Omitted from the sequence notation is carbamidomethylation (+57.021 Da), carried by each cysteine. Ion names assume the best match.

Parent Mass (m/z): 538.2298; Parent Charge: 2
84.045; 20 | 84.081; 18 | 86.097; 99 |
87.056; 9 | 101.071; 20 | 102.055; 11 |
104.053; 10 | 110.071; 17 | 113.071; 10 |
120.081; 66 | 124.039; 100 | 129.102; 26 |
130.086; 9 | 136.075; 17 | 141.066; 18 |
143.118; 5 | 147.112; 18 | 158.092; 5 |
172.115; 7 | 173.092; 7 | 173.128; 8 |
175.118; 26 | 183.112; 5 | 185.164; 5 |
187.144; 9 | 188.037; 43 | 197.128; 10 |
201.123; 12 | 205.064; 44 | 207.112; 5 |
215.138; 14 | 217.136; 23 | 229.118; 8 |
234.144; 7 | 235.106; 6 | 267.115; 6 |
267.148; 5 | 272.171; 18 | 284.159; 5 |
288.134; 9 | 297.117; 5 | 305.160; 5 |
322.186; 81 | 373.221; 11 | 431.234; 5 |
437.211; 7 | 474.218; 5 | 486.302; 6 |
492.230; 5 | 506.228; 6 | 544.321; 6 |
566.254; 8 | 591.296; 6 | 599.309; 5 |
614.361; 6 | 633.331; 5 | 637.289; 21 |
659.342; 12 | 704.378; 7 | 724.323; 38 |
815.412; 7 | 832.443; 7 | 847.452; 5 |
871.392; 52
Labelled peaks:
y1	175.118
y2	322.186
y3	437.211
y4	566.254
y5	637.289
y6	724.323
y7	871.392
b2	205.064
y1-NH3	158.092
y2-NH3	305.160
b2-CH4SO	141.066
b3-CH4SO	288.134
parent-CH4SO++	506.228
imm(E-H2O)	84.045
imm(E)	102.055
imm(M)	104.053
imm(F)	120.081
Top hit: GM(ox)FSAEDFR
Certainty: 0.99
PTMs: oxidation on M2; Molecular formula: C46H66N12O16S; Backbone bonds with an ion: 7 of 8; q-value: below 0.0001; Organism: Danio rerio; Neutral mass: 1074.445 Da
Probable co-eluting peptide: MLQLVEESK [z=2] - y1 147.112, y2 234.144, y4 492.230, y5 591.296, y6 704.378, y7 832.443

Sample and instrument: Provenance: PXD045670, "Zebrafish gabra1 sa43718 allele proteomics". Sample organism: Danio rerio. Experimental condition: material: whole brain homogenate. Proteins were cut into peptides with trypsin. The experiment used Q Exactive as its mass spectrometer.